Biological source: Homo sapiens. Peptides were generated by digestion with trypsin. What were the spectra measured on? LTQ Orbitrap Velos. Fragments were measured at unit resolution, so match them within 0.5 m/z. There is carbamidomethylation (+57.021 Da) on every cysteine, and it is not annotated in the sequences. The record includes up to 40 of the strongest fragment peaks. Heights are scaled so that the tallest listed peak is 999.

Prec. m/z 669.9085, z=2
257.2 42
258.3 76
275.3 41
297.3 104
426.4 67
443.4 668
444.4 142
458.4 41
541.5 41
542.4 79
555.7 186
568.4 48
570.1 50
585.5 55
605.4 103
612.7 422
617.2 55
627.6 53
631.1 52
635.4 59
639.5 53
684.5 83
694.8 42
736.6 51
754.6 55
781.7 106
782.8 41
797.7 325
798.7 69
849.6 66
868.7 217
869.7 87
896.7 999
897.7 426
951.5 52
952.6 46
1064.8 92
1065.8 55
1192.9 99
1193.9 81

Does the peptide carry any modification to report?
None to report.

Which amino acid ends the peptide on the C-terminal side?
Lysine, K.

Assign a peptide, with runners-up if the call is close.
DRLSLVLVPAQK
Probability correct: 0.98

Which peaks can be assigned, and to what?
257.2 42 y2-H2O
258.3 76 y2-NH3
275.3 41 y2
297.3 104 unknown
426.4 67 y4-NH3
443.4 668 y4
444.4 142 unknown
458.4 41 unknown
541.5 41 unknown
542.4 79 y5
555.7 186 unknown
568.4 48 b5-NH3
570.1 50 unknown
585.5 55 b5
605.4 103 unknown
612.7 422 y11^2
617.2 55 unknown
627.6 53 unknown
631.1 52 unknown
635.4 59 unknown
639.5 53 unknown
684.5 83 b6
694.8 42 unknown
736.6 51 y7-H2O
754.6 55 y7
781.7 106 unknown
782.8 41 unknown
797.7 325 b7
798.7 69 b7 isotope
849.6 66 y8-H2O
868.7 217 a8
869.7 87 unknown
896.7 999 b8
897.7 426 b8 isotope
951.5 52 unknown
952.6 46 unknown
1064.8 92 b10
1065.8 55 b10 isotope
1192.9 99 b11
1193.9 81 b11 isotope

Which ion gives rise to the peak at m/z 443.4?
m/z 443.4: y4, the last 4 residues (PAQK), charge 1+.

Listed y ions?
y2, y4, y5, y7 and y11.